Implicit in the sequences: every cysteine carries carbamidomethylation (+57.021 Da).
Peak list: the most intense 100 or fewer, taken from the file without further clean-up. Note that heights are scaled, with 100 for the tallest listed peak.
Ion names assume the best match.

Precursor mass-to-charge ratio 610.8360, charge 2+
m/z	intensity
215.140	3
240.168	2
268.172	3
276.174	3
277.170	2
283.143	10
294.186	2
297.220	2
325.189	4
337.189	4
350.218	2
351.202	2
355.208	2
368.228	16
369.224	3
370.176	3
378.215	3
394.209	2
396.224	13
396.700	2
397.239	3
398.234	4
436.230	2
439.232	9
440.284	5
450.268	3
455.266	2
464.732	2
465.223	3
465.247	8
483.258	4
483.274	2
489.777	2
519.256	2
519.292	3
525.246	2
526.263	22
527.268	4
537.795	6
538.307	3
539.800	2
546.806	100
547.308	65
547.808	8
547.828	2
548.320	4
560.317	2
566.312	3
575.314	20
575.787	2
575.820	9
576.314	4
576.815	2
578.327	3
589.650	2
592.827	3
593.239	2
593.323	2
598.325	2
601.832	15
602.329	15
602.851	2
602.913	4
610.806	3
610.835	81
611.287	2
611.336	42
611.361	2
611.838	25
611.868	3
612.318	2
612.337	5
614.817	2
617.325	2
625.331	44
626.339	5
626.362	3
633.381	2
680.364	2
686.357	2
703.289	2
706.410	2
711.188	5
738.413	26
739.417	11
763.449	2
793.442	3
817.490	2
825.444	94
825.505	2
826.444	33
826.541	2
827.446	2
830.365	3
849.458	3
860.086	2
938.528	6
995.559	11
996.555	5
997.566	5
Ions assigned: 439.232 = y3 +YTR, 526.263 = y4 +S, 625.331 = y5 +V, 738.413 = y6 +I, 825.444 = y7 +S, 938.528 = y8 +L, 995.559 = y9 +G, 546.806 = y10(2+) +P, 575.314 = y11(2+) +G, 283.143 = b4, 396.224 = b5 +L, 483.258 = b6 +S, 537.795 = y10-H2O(2+), 566.312 = y11-H2O(2+), 378.215 = b5-H2O, 465.247 = b6-H2O, 578.327 = b7-H2O, 368.228 = a5, 601.832 = parent-H2O(2+), 610.835 = parent(2+), 325.189 = internal-GPGL, 527.268 = y4 iso1, 547.308 = y10(2+) iso1, 547.808 = y10(2+) iso2, 575.820 = y11(2+) iso1, 602.329 = parent-H2O(2+) iso1, 611.336 = parent(2+) iso1, 611.838 = parent(2+) iso2, 612.337 = parent(2+) iso3, 626.339 = y5 iso1, 739.417 = y6 iso1, 826.444 = y7 iso1, 827.446 = y7 iso2, 996.555 = y9 iso1, 997.566 = y9 iso2
Putative peptide: AGPGLSIVSYTR
Confidence: very high
Mods: none
Elemental formula: C54H89N15O17
Theoretical neutral mass: 1219.6561 Da
Share of listed intensity explained: 82%
Cleavages seen: 9 of 11
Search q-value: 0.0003
Protein: CD177 molecule (CD177, E1BF48)
Residues: 91-102
Taxon: Bos taurus
Residues the ladder does not order: Y10-R12

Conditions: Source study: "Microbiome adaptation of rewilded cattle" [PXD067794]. Taxon: Bos taurus. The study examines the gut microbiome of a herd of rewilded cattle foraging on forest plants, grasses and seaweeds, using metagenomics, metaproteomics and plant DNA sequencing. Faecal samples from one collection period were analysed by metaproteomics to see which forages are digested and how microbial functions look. Experimental condition: material: feces; setting: rewilded free-ranging herd, forest and coastal foraging; extract: microbial cell protein, in-gel tryptic digest. Proteolysis: trypsin. MS used: timsTOF Pro.